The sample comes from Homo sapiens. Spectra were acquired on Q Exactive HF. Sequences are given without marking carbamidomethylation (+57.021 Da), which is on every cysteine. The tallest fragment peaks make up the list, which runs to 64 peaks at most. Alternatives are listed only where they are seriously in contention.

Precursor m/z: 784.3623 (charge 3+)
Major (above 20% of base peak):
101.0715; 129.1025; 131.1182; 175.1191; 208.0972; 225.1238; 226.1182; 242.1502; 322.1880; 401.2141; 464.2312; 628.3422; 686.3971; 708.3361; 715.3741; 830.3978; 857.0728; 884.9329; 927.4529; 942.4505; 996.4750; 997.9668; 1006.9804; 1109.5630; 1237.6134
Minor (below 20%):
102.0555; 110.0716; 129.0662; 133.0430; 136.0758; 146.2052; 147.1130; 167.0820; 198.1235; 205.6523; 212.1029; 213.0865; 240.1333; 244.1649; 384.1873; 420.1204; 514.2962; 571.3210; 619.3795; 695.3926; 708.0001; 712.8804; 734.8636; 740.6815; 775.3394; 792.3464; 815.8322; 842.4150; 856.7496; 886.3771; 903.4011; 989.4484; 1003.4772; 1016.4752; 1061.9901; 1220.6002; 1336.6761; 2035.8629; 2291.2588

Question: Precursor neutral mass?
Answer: Multiplying (m/z − 1.00728) by 3 gives a neutral mass of 2350.065 Da.

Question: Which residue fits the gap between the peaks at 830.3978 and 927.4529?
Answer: The spacing comes out at 97.0551. That corresponds to proline (P), residue mass 97.0528.

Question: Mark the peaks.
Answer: 175.1191: y(1); 401.2141: y(3); 514.2962: y(4); 571.3210: y(5); 628.3422: y(6); 715.3741: y(7); 830.3978: y(8); 927.4529: y(9); 464.2312: y(9) 2+; 242.1502: b(2); 1016.4752: b(9); 384.1873: y(3)-NH3; 996.4750: y(10)-H3PO4; 1109.5630: y(11)-H3PO4; 1237.6134: y(12)-H3PO4; 1336.6761: y(13)-H3PO4; 884.9329: y(17)-H3PO4 2+; 942.4505: y(18)-H3PO4 2+; 225.1238: b(2)-NH3; 213.0865: int(PD); 420.1204: int(DSGC); 101.0715: imm. Q; 102.0555: imm. E; 133.0430: imm. C(cam)

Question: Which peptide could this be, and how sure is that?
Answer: IQQDSGCKVQIS(ph)PDSGGLPER
Probability: 99%
Next best: n/a

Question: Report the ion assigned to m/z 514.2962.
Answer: m/z 514.2962 = y(4); the last 4 residues (LPER), charge 1+.

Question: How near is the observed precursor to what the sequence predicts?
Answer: theoretical_mz=784.3614; error=+1.1 ppm.

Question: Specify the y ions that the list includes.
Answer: y1, y3, y4, y5, y6, y7, y8 and y9.